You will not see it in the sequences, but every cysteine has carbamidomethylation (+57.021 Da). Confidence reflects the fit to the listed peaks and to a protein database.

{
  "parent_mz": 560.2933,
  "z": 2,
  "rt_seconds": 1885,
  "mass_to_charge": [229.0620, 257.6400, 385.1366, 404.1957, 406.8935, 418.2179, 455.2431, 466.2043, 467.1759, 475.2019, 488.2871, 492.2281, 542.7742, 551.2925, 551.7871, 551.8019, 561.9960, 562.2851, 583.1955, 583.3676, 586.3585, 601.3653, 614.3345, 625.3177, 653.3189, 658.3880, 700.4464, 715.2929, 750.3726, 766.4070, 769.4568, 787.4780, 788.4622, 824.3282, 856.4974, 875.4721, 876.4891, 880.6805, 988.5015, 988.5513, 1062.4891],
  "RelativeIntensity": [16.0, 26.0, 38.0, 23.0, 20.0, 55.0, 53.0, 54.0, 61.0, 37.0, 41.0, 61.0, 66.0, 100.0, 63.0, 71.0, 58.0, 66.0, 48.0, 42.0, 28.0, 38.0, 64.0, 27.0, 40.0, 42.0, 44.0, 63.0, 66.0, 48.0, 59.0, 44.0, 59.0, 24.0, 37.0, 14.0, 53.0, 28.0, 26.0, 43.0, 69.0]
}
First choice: MNSSVLLNNK
Estimated confidence: 99%
PTMs: none; Intensity explained: 25%; Bond coverage: 5 of 9; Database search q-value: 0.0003; Taxon: Flavobacterium johnsoniae; Measured neutral mass: 1118.572 Da; Residues the ladder does not order: N2-S3, L7-K10
Fragment assignments: y4 = 488.2871 | y5 = 601.3653 | y6 = 700.4464 | y7 = 787.4780 | y9 = 988.5513 | y7-H2O = 769.4568 | y8-H2O = 856.4974 | b2-NH3 = 229.0620 | p-H2O++ = 551.2925 | p-NH3++ = 551.7871

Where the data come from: Sample origin: Flavobacterium johnsoniae. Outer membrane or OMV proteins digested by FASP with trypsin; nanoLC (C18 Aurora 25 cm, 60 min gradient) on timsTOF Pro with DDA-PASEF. Conditions of this sample: medium: CYE medium. Proteins were digested with trypsin. Acquired on timsTOF Pro.